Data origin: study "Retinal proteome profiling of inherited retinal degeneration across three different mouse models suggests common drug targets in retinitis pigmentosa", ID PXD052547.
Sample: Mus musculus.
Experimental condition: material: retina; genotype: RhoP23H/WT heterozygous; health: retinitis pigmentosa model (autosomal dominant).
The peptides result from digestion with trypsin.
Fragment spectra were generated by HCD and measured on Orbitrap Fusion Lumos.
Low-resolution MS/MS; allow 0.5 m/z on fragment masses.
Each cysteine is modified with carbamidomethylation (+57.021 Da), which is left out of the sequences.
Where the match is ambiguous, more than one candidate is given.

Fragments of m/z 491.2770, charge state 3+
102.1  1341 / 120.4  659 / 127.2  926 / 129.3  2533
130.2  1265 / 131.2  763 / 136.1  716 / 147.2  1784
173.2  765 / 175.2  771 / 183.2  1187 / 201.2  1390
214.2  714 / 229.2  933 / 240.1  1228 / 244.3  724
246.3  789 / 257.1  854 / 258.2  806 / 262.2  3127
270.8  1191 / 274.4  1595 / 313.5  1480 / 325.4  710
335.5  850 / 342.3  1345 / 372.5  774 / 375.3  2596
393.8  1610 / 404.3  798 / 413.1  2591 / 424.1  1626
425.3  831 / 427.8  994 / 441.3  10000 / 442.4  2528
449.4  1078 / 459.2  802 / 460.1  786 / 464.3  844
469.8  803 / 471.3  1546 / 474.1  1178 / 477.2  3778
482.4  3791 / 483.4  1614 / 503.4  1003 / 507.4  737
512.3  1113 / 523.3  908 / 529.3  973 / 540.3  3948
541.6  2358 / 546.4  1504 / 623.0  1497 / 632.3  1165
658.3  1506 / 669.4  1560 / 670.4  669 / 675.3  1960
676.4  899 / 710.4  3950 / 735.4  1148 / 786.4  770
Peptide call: KVNVVEQEK[Carbamyl]IDK, 0.90
Elemental formula: C63H110N18O22
Calculated monoisotopic mass: 1470.8042 Da
Mass error: +3.4 ppm
Explained intensity: 35%
Observed mass: 1470.809 Da
Annotated peaks: y1 at 147.2, y2 at 262.2, y3 at 375.3, y4 at 546.4, y10^2 at 623.0, b3 at 342.3, b4 at 441.3, b5 at 540.3, b5^2 at 270.8, b6 at 669.4, b6^2 at 335.5, y2-H2O at 244.3, y6-NH3 at 786.4, y8-H2O^2 at 507.4, b4 M+1 at 442.4, b6 M+1 at 670.4